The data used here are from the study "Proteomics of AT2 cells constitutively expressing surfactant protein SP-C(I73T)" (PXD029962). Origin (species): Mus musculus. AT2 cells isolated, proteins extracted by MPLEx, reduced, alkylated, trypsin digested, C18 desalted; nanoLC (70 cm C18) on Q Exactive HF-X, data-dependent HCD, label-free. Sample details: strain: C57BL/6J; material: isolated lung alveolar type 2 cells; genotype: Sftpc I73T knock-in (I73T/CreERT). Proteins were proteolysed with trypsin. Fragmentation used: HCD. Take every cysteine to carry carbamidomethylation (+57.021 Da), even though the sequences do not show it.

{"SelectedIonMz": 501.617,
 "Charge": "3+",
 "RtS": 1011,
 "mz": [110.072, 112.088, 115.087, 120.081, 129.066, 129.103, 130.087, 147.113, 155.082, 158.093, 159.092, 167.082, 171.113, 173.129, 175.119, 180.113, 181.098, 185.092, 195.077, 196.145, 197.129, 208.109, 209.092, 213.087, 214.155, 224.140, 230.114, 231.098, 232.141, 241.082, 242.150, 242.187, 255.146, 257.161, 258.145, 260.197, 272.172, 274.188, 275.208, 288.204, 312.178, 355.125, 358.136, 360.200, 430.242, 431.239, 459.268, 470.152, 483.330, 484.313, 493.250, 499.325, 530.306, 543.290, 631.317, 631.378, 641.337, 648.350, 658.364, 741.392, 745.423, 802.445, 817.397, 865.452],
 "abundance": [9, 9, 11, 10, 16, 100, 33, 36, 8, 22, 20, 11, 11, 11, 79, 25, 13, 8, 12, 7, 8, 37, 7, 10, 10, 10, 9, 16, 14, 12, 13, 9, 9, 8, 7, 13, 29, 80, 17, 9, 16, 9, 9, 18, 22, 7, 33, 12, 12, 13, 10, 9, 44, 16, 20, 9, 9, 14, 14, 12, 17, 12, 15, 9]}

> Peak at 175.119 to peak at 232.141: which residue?
Gap of 57.022 observed, consistent with residue mass 57.021 for glycine (G).

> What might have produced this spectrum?
KIQTTATTQAVQGR (99%)

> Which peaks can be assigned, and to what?
- 175.119: y1
- 232.141: y2
- 360.200: y3
- 459.268: y4
- 530.306: y5
- 658.364: y6
- 242.187: b2
- 158.093: y1-NH3
- 641.337: y6-NH3
- 112.088: Imm-R-NH3

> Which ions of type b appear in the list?
b2.

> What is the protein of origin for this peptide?
Neurobeachin (Nbea, Q9EPN1), residues 1269 to 1282.